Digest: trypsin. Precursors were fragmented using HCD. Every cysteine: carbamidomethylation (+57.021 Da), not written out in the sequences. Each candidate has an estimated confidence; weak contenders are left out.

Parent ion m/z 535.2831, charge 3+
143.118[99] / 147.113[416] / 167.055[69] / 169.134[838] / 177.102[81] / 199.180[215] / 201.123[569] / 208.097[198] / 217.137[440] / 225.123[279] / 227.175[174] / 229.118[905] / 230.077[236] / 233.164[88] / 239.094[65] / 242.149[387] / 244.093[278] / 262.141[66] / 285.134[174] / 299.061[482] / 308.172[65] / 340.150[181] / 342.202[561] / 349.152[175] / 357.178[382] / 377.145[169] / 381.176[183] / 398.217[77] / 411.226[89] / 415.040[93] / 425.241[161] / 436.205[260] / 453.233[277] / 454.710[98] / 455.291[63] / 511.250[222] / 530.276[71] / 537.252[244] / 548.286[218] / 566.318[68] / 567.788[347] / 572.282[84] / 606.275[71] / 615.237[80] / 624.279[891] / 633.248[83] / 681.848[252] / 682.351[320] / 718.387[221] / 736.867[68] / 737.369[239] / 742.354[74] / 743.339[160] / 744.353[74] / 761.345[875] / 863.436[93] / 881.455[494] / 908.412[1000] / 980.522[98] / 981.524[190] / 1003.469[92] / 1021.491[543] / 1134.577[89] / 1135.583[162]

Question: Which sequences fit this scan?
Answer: LQDLLLFHSTSSDK, 99%

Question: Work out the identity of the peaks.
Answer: 908.41 -> y8; 229.12 -> int DL; 624.28 -> y6; 761.35 -> y7; 201.12 -> int DL-28; 342.20 -> int DLL; 1021.49 -> y9; 147.11 -> y1; 242.15 -> b2; 357.18 -> b3; 567.79 -> y10^2; 682.35 -> y12^2 M+1; 225.12 -> b2-17; 244.09 -> int QD; 453.23 -> b4-17; 436.21 -> y4; 681.85 -> y12^2; 537.25 -> y5; 737.37 -> y13-17^2; 511.25 -> y9^2; 199.18 -> int LL-28; 381.18 -> y7^2; 340.15 -> b3-17; 285.13 -> int FH; 227.18 -> int LL; 743.34 -> y7-18; 454.71 -> y8^2; 1134.58 -> y10; 398.22 -> int LFH; 606.28 -> y6-18; 736.87 -> y13-18^2; 566.32 -> b5-17; 262.14 -> y2
Apparently also in the isolation window: LMDGGFVYGIHTYK/3 at m/z 534.27, with 411.23 -> y3; 548.29 -> y4; 718.39 -> y6; 881.46 -> y7; 980.52 -> y8